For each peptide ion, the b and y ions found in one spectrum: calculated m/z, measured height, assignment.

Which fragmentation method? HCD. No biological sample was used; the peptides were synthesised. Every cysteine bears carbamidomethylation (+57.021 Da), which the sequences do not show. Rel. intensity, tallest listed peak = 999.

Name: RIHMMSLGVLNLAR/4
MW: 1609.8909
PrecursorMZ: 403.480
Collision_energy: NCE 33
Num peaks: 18
175.119 624 y1
204.129 48 b3^2
246.156 428 y2
269.650 160 b4^2
335.170 162 b5^2
359.240 388 y3
378.686 635 b6^2
407.251 283 b3
435.228 77 b7^2
463.739 515 b8^2
473.283 999 y4
538.292 229 b4
586.367 211 y5
669.332 106 b5
756.364 248 b6
869.448 37 b7
926.470 752 b8
1025.538 49 b9

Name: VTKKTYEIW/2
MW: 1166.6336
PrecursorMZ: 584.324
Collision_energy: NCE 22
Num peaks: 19
201.123 192 b2
205.097 806 y1
318.181 243 y2
329.218 21 b3
425.737 60 b7^2
447.224 17 y3
457.313 37 b4
482.279 999 b8^2
484.266 151 y7^2
534.790 241 y8^2
558.361 36 b5
610.287 15 y4
711.335 9 y5
721.424 41 b6
839.430 66 y6
850.467 209 b7
963.551 618 b8
967.525 120 y7
1068.572 31 y8

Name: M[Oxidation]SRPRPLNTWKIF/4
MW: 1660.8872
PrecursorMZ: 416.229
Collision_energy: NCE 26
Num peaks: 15
166.086 999 y1
279.170 181 y2
297.176 18 y4^2
323.508 13 b8^3
347.700 57 y5^2
407.265 302 y3
427.737 300 b7^2
484.758 617 b8^2
499.610 236 b12^3
505.625 71 y12^3
535.282 197 b9^2
593.345 139 y4
628.322 100 b10^2
692.369 143 b11^2
694.392 31 y5

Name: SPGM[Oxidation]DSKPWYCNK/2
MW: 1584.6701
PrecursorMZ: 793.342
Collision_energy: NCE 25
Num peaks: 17
185.092 94 b2
242.114 96 b3
261.156 229 y2
389.149 146 b4
421.186 357 y3
504.176 334 b5
584.250 183 y4
701.300 568 y11^2
719.303 491 b7
720.290 247 b12^2
749.826 415 y12^2
867.382 999 y6
995.477 116 y7
1002.435 122 b9
1082.509 307 y8
1165.498 311 b10
1197.536 142 y9

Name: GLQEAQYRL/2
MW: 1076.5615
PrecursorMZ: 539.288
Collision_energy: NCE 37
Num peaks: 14
132.102 25 y1
171.113 277 b2
288.203 174 y2
290.166 13 y4^2
299.171 107 b3
325.685 7 y5^2
428.214 38 b4
451.266 403 y3
454.235 18 y7^2
499.251 14 b5
579.325 386 y4
650.362 999 y5
779.405 995 y6
907.463 602 y7

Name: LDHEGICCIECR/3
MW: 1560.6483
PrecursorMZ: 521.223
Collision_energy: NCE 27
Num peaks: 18
175.119 68 y1
229.118 32 b2
289.142 40 y4^2
333.166 24 b6^2
335.150 260 y2
369.157 122 y5^2
413.182 95 b7^2
449.172 288 y6^2
464.192 999 y3
493.197 84 b8^2
495.220 62 b4
552.241 181 b5
577.276 616 y4
665.325 444 b6
737.307 608 y5
825.356 222 b7
897.338 114 y6
985.387 200 b8

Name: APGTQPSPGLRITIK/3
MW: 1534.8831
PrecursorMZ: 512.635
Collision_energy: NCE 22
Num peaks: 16
147.113 96 y1
169.097 152 b2
226.119 46 b3
327.166 70 b4
449.298 53 y8^2
455.225 162 b5
492.814 24 y9^2
541.340 853 y10^2
605.369 201 y11^2
638.854 63 b13^2
655.893 107 y12^2
684.404 999 y13^2
695.396 189 b14^2
732.930 152 y14^2
897.588 32 y8
1081.673 20 y10

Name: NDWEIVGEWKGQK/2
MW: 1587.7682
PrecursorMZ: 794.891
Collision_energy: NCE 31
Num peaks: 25
147.113 93 y1
230.077 243 b2
275.171 17 y2
332.193 215 y3
416.156 521 b3
460.288 157 y4
522.795 46 y9^2
545.199 699 b4
587.317 34 y10^2
646.367 240 y5
658.283 239 b5
680.356 272 y11^2
721.839 7 b12^2
737.870 66 y12^2
757.352 54 b6
775.410 100 y6
832.431 999 y7
931.500 849 y8
943.416 18 b8
1044.584 521 y9
1129.495 8 b9
1173.626 382 y10
1314.611 8 b11
1359.706 57 y11
1442.670 20 b12

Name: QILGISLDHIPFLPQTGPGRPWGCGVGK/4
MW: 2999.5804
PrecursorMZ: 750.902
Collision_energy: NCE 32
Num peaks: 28
147.113 215 y1
152.105 22 y3^2
204.134 411 y2
242.150 396 b2
303.203 56 y3
355.234 75 b3
360.224 132 y4
412.255 47 b4
518.593 95 y15^3
520.255 64 y5
556.288 22 y16^3
577.276 111 y6
585.795 66 y11^2
605.310 46 y17^3
614.306 128 y12^2
664.830 224 y13^2
728.859 88 y14^2
759.385 32 y21^3
777.386 999 y15^2
833.928 135 y16^2
860.408 117 y8
907.462 63 y17^2
920.487 53 y26^3
955.988 403 y18^2
977.541 69 b9
1170.584 87 y11
1227.605 134 y12
1328.653 126 y13